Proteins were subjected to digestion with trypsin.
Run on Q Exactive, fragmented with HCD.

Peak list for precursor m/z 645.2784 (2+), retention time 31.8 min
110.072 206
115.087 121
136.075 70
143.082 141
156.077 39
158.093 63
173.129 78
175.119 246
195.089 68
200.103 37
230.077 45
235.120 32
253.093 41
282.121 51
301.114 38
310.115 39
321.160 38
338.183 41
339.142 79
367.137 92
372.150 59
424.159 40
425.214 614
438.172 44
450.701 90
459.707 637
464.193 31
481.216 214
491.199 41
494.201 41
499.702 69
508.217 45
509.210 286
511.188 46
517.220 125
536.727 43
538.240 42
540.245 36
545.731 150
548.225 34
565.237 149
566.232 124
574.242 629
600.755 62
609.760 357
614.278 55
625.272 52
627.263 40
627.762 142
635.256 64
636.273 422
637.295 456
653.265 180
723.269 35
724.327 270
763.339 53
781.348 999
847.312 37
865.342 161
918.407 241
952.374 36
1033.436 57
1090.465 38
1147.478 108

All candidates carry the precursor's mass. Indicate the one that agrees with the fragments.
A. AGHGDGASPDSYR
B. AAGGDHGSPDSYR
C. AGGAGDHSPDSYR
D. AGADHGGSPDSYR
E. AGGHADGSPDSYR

AAGGDHGSPDSYR, option B.

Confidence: 99%
Ion assignments: y1 at 175.12 | y2 at 338.18 | y3 at 425.21 | y4 at 540.25 | y5 at 637.30 | y6 at 724.33 | y7 at 781.35 | y8 at 918.41 | y8(2+) at 459.71 | y9 at 1033.44 | y9(2+) at 517.22 | y10 at 1090.47 | y10(2+) at 545.73 | y11 at 1147.48 | y11(2+) at 574.24 | y12(2+) at 609.76 | b2 at 143.08 | b3 at 200.10 | b5 at 372.15 | b6 at 509.21 | b7 at 566.23 | b8 at 653.27 | b10 at 865.34 | b11 at 952.37 | y1-NH3 at 158.09 | y2-NH3 at 321.16 | y7-H2O at 763.34 | y8-H2O(2+) at 450.70 | y9-H2O(2+) at 508.22 | y10-H2O(2+) at 536.73 | y11-H2O(2+) at 565.24 | y12-H2O(2+) at 600.76 | b6-H2O at 491.20 | b7-H2O at 548.23 | b8-H2O at 635.26 | a2 at 115.09 | a6 at 481.22 | a7 at 538.24 | a8 at 625.27 | parent-H2O(2+) at 636.27 | internal-HG at 195.09 | internal-GGD at 230.08 | internal-DH at 253.09 | internal-HGS at 282.12 | internal-AGGD at 301.11 | internal-GDH at 310.12 | internal-GGDH at 367.14 | H immonium at 110.07 | Y immonium at 136.08